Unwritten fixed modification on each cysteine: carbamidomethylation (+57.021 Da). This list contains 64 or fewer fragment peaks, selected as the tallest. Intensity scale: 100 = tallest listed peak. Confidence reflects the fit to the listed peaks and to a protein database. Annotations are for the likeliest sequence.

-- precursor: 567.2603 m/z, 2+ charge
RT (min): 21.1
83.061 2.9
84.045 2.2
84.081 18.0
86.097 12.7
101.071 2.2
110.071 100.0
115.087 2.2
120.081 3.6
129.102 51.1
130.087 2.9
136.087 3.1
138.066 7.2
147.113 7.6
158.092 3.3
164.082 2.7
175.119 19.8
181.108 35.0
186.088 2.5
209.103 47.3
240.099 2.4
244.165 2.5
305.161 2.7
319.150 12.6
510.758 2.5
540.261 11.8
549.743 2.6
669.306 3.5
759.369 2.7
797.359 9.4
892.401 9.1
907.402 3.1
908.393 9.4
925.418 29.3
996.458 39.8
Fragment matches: 84.045 -> immonium E-H2O, 101.071 -> immonium Q, 110.071 -> immonium H, 120.081 -> immonium F, 158.092 -> y1-NH3, 175.119 -> y1, 181.108 -> a2, 209.103 -> b2, 305.161 -> y2-NH3, 319.150 -> b3-H2O, 540.261 -> y4, 669.306 -> y5, 797.359 -> y6, 907.402 -> y7-H2O, 908.393 -> y7-NH3, 925.418 -> y7, 996.458 -> y8
Putative IDs:
  HAQQESMFR 0.99
Bonds covered: 6 of 8 | Protein's organism: Dreissena polymorpha | Precursor neutral mass: 1132.506 Da | Order not fixed by the main ion series: S6-F8

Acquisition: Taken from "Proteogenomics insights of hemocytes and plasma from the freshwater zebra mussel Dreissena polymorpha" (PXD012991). The biological material was derived from Dreissena polymorpha. The digesting enzyme was trypsin. Run on Q Exactive.